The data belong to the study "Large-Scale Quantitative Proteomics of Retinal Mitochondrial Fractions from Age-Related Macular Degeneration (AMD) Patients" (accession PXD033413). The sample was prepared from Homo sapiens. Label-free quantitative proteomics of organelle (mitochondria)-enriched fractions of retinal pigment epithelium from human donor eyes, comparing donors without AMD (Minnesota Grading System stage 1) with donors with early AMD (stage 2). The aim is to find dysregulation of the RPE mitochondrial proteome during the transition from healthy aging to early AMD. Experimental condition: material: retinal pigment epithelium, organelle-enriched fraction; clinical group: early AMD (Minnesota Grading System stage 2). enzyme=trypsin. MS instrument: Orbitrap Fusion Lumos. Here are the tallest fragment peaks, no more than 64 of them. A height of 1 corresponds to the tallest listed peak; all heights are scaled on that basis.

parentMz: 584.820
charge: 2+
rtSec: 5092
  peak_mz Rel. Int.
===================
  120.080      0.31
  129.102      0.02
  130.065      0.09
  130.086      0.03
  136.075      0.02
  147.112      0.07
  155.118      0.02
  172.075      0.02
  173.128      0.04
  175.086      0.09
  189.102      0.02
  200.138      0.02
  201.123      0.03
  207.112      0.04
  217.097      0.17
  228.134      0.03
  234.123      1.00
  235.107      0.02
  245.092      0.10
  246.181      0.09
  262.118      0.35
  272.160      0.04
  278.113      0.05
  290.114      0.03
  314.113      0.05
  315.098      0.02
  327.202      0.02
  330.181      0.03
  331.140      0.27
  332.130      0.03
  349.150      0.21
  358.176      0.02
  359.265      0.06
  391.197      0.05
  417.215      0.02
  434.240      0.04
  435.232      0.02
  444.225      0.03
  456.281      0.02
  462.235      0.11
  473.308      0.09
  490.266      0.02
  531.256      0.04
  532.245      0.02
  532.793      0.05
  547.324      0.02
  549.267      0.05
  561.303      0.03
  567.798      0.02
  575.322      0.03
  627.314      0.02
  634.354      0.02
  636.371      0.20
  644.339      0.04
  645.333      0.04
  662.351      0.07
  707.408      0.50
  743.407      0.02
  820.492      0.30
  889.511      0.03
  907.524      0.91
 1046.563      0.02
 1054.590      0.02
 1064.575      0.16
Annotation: 120.080 is imm. F, 129.102 is y1-H2O, 130.086 is y1-NH3, 136.075 is imm. Y, 147.112 is y1, 173.128 is internal SI-CO, 200.138 is internal NI-CO, 201.123 is internal SI, 207.112 is internal FS-CO, 217.097 is internal FS-H2O, 228.134 is internal NI, 234.123 is a2, 235.107 is internal FS, 245.092 is b2-NH3, 246.181 is y2, 262.118 is b2, 272.160 is internal SIA, 278.113 is internal YN, 327.202 is internal NIV, 331.140 is b3-H2O, 349.150 is b3, 359.265 is y3, 391.197 is internal YNI, 434.240 is a4, 444.225 is b4-H2O, 456.281 is y4-NH3, 462.235 is b4, 473.308 is y4, 490.266 is internal YNIV, 636.371 is y5, 707.408 is y6, 820.492 is y7, 889.511 is y8-H2O, 907.524 is y8, 1054.590 is y9
Suggested sequence: NFSIAYNIVK (99%)
PTMs: none
Backbone bonds with an ion: 9 of 9
Measured neutral mass: 1167.625 Da
Order taken from the database: none